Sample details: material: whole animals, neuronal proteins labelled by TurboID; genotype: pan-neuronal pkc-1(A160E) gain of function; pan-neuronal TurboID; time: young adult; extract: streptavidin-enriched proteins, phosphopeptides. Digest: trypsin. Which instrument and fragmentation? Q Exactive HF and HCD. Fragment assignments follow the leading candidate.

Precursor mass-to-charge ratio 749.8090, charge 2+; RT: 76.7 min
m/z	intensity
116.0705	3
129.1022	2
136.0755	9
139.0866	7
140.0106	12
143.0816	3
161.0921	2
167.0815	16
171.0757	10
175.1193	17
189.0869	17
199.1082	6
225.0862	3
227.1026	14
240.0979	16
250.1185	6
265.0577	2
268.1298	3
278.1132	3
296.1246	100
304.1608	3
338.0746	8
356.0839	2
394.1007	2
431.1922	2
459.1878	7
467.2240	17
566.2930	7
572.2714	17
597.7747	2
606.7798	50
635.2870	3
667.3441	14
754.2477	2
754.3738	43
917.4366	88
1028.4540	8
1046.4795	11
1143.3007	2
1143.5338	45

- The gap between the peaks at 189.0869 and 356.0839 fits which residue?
  Observed difference: 166.9970. Matching residue: serine (S) with phosphorylation. Residue mass: 166.9984.

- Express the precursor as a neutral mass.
  M = (m/z − 1.00728) × 2 = 1497.603 Da.

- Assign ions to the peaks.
  175.12 [y(1) +R], 304.16 [y(2) +E], 467.22 [y(3) +Y], 566.29 [y(4) +V], 667.34 [y(5) +T], 754.37 [y(6) +S], 917.44 [y(7) +Y], 1046.48 [y(8) +E], 1143.53 [y(9) +P], 572.27 [y(9)++], 189.09 [b(2) +ST], 356.08 [b(3) +S[+79.9663]], 606.78 [y(10)-H3PO4++], 171.08 [b(2)-H2O], 338.07 [b(3)-H2O], 161.09 [a(2)], 199.11 [internal PE-CO], 227.10 [internal PE], 265.06 [internal S[+79.9663]P], 394.10 [internal S[+79.9663]PE], 136.08 [imm(Y)]

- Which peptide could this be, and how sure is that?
  STS[+79.9663]PEYSTVYER
Conf.: secure
Close rivals: nothing close

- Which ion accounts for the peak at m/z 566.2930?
  The peak at m/z 566.2930 comes from y(4), that is, the last 4 residues (VYER), charge 1+.

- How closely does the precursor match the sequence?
  The calculated m/z comes out at 749.8085, for an error of +0.7 ppm.

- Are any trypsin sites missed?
  Count: 0.